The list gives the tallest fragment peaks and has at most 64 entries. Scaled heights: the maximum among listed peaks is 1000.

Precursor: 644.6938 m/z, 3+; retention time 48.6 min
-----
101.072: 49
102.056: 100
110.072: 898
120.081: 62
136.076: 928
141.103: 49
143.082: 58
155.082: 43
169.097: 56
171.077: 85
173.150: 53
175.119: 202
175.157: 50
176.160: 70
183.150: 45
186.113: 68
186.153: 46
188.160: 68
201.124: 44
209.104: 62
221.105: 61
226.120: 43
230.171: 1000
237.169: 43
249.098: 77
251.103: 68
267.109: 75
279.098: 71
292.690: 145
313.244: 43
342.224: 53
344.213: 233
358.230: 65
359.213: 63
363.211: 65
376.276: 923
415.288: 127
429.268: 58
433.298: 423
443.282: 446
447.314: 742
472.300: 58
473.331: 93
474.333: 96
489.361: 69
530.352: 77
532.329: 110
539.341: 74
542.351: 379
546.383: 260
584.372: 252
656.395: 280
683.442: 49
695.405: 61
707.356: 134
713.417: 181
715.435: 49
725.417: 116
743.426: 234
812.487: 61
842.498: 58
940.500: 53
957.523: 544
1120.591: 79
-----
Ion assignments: [(230.171, "whole tag"), (136.076, "Y immonium"), (376.276, "y1"), (110.072, "H immonium"), (447.314, "y2"), (957.523, "b7"), (443.282, "b2"), (542.351, "b3"), (656.395, "b4"), (584.372, "y3"), (743.426, "b5"), (344.213, "b1"), (713.417, "y4"), (292.690, "y3++"), (415.288, "a2"), (725.417, "b5-H2O"), (102.056, "E immonium"), (1120.591, "b8"), (249.098, "int(EH-H2O)"), (267.109, "int(EH)"), (279.098, "int(DY)"), (251.103, "int(DY-CO)"), (209.104, "int(HA)"), (695.405, "y4-H2O"), (812.487, "y5"), (842.498, "b6"), (940.500, "b7-NH3"), (715.435, "a5")]
Match: [TMT6plex]-NVVNSVDYVEHAK[TMT6plex] - 0.99
Chemical formula: C80[13C]8H140N20[15N]2O26
Calculated monoisotopic mass: 1931.0518 Da
Intensity explained: 73%
Source protein: Syntaxin-2 (Stx2, Q00262)
Position in protein: 236-248
Neutral mass: 1931.060 Da

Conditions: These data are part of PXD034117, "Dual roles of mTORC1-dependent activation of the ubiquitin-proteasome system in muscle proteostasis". The sample was obtained from Mus musculus. The proteins underwent trypsin digestion. The mass spectrometer used for acquisition was Q Exactive HF.